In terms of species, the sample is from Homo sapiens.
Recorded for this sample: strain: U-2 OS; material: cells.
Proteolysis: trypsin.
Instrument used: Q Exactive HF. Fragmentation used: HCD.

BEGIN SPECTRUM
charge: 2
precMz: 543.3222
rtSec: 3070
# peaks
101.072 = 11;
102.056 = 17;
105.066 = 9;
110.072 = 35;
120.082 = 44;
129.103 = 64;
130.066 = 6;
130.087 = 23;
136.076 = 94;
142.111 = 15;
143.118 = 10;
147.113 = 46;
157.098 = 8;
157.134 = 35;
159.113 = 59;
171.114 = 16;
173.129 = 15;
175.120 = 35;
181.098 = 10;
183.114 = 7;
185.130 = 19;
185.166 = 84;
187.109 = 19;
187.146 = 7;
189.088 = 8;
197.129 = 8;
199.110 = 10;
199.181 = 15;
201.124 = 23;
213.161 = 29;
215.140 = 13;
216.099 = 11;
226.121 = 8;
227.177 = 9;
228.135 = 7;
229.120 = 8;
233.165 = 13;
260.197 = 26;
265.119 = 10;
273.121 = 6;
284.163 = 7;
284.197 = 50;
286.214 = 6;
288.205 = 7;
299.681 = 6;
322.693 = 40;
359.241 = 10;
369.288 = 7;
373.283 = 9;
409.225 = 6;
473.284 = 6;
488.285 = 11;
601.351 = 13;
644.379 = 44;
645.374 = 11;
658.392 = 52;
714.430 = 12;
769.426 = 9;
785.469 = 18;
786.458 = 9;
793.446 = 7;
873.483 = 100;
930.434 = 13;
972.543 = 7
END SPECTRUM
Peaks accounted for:
175.120: y1
288.205: y2
359.241: y3
488.285: y4
658.392: y6
786.458: y7
873.483: y8
972.543: y9
213.161: b2
769.426: y7-NH3
185.166: a2
273.121: int(SQG)
101.072: imm(Q)
102.056: imm(E)
Call: LVSQGLEALR (firm)
Monoisotopic mass: 1084.6241 Da
Precursor mass error: +5.3 ppm
Share of listed intensity explained: 29%
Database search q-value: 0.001
Order not shown by the fragments: G5-L6